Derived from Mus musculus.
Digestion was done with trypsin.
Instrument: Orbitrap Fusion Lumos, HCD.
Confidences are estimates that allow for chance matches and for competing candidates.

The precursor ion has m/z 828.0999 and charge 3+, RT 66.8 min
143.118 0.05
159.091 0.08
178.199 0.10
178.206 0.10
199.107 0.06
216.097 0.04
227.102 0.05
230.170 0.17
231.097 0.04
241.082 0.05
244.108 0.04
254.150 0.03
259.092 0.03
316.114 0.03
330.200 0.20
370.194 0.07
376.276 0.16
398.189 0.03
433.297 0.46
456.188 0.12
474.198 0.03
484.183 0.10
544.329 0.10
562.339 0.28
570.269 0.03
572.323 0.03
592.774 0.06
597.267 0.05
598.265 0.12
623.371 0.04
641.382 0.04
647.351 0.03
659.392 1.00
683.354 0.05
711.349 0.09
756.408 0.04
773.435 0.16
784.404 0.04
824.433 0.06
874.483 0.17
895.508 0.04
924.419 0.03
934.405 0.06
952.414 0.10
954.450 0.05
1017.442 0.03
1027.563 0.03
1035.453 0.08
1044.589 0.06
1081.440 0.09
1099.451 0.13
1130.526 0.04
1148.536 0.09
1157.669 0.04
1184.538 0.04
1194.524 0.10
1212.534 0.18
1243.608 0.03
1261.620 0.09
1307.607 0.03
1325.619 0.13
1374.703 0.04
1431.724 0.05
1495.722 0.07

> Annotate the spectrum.
m/z 659.392: y4+
m/z 433.297: y2+
m/z 562.339: y3+
m/z 330.200: y4++
m/z 1212.534: b10+
m/z 230.170: intact tag
m/z 874.483: y6+
m/z 376.276: y1+
m/z 773.435: y5+
m/z 1325.619: b11+
m/z 1099.451: b9+
m/z 544.329: y3-H2O+
m/z 952.414: b8+
m/z 1194.524: b10-H2O+
m/z 484.183: b4-H2O+
m/z 1081.440: b9-H2O+
m/z 1148.536: b10-CH4SO+
m/z 1261.620: b11-CH4SO+
m/z 159.091: imm(W)
m/z 1035.453: b9-CH4SO+
m/z 1495.722: b13+
m/z 934.405: b8-H2O+
m/z 199.107: PE-CO internal
m/z 1044.589: y8+
m/z 1431.724: b13-CH4SO+
m/z 241.082: b2-H2O+
m/z 227.102: PE internal
m/z 597.267: b5-H2O+
m/z 231.097: a2+
m/z 244.108: GW internal
m/z 216.097: TN internal
m/z 1157.669: y9+
m/z 1374.703: b12-CH4SO+
m/z 1184.538: a10+
m/z 756.408: y5-NH3+
m/z 641.382: y4-H2O+
m/z 1307.607: b11-H2O+
m/z 259.092: b2+
m/z 1027.563: y8-NH3+
m/z 316.114: b3+
m/z 924.419: a8+
m/z 398.189: HM[Oxidation]L internal

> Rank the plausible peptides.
{"EEGWLAEHM[Oxidation]LILGITNPEGK[TMT6plex]": "confident"}

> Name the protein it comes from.
Phosphoenolpyruvate carboxykinase, cytosolic [GTP] (Pck1, Q9Z2V4), residues 257 to 276.

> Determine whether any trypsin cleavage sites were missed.
None were missed.

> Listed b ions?
b2, b3, b8, b9, b10, b11 and b13.

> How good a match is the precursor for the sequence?
Compared with the calculated m/z (828.0998), the error amounts to +0.1 ppm.